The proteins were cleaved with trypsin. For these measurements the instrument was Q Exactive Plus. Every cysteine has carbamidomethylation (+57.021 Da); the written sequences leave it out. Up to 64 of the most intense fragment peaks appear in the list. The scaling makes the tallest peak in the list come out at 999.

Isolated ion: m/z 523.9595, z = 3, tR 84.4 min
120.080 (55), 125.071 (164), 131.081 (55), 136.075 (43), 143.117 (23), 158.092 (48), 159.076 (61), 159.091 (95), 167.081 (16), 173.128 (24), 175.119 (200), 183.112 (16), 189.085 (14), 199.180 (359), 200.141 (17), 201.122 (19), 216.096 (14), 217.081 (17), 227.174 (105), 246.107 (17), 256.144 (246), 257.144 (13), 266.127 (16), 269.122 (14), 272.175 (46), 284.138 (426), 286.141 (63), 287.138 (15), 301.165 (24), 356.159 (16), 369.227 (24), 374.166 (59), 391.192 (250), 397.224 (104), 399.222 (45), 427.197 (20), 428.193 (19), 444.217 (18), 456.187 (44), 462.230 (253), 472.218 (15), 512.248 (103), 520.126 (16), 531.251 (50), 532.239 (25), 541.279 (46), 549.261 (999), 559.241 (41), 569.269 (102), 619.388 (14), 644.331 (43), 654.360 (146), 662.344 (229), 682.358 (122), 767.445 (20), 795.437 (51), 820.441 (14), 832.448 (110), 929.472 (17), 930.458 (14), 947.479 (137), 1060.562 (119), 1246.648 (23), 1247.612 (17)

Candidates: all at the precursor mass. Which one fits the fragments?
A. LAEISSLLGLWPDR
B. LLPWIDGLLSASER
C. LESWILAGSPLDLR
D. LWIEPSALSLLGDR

B: LLPWIDGLLSASER.

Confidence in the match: 99%
Fragment assignments: int(SA-CO) = 131.08, y(1)-NH3 = 158.09, int(SA) = 159.08, immonium W = 159.09, int(LS-CO) = 173.13, y(1) = 175.12, int(LS-H2O) = 183.11, int(SE-CO) = 189.09, a(2) = 199.18, int(LS) = 201.12, int(SE) = 217.08, b(2) = 227.17, int(SAS) = 246.11, int(PW-CO) = 256.14, y(5)-H2O++ = 266.13, int(PW) = 284.14, int(IDG) = 286.14, y(3)-NH3 = 374.17, y(3) = 391.19, int(LPW) = 397.22, int(IDGL) = 399.22, y(4)-H2O = 444.22, y(4) = 462.23, int(WIDG) = 472.22, int(PWID) = 512.25, y(5)-H2O = 531.25, y(5)-NH3 = 532.24, y(5) = 549.26, int(PWIDG) = 569.27, y(6)-H2O = 644.33, y(6) = 662.34, int(PWIDGL) = 682.36, a(7) = 767.45, b(7) = 795.44, y(8) = 832.45, y(9)-H2O = 929.47, y(9)-NH3 = 930.46, y(9) = 947.48, y(10) = 1060.56, y(11) = 1246.65